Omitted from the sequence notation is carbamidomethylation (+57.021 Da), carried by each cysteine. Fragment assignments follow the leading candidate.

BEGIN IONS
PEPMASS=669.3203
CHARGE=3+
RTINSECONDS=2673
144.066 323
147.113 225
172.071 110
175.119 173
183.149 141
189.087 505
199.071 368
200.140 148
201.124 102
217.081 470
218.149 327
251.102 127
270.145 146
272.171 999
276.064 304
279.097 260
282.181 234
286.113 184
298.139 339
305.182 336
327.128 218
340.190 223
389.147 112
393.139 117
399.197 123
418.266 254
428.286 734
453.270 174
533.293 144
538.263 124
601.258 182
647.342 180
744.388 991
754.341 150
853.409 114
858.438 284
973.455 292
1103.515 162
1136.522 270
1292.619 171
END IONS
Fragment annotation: {"y1": 147.113, "y2": 218.149, "y3": 305.182, "y4": 418.266, "y5": 533.293, "y6": 647.342, "y7": 744.388, "y8": 858.438, "y9": 973.455, "y10": 1136.522, "y12": 1292.619, "b2": 217.081, "b6": 601.258, "y2-H2O": 200.140, "y2-NH3": 201.124, "b2-H2O": 199.071, "b3-H2O": 298.139, "b8-NH3": 754.341, "b9-NH3": 853.409, "a2": 189.087, "internal GN": 172.071, "internal YD-CO": 251.102, "internal YD": 279.097, "internal GNN": 286.113, "internal DNP": 327.128, "internal YDN": 393.139, "internal GNNI": 399.197}
Call: DTVGNNIGVYDNPNDLSAK
Confidence: 0.99
Chemical formula: C84H132N24O33
Calculated monoisotopic mass: 2004.9389 Da
Precursor mass error: +0.1 ppm
Matched intensity: 64%

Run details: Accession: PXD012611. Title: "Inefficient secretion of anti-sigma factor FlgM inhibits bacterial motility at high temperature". The sample was taken from Escherichia coli. Sample details: run type: fraction series; material: cells; pool: peptides of all growth temperatures (37°C and 42°C); extract: high pH reversed-phase peptide fraction. Digested with trypsin. What were the spectra measured on? Q Exactive.